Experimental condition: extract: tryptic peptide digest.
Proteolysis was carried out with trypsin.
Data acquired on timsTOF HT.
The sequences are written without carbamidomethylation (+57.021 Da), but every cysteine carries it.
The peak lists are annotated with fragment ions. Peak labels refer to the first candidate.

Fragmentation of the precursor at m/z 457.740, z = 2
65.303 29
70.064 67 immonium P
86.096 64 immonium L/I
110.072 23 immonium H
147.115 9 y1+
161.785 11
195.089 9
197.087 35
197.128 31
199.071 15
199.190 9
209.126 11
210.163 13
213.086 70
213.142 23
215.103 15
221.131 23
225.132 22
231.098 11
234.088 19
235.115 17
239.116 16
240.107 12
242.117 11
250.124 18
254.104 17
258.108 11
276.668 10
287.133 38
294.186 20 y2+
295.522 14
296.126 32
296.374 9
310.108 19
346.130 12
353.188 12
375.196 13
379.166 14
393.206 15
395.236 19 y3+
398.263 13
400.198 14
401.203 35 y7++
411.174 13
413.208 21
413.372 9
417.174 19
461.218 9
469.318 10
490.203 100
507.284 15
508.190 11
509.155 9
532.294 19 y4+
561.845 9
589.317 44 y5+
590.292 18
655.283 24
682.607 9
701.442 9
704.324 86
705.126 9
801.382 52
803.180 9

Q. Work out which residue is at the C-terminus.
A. K, lysine.

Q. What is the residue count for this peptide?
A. The peptide is 8 residues long.

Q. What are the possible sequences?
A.
1. LPDGHTFK, probability 99%

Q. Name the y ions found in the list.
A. y1, y2, y3, y4, y5 and y7.

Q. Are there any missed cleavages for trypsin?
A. Zero.

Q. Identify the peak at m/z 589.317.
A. That's y5+ at m/z 589.317, in other words the last 5 residues (GHTFK), charge 1+.

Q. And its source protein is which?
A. Galectin (LGALS1, A0ABI8A295, Felis catus), residues 166 to 173.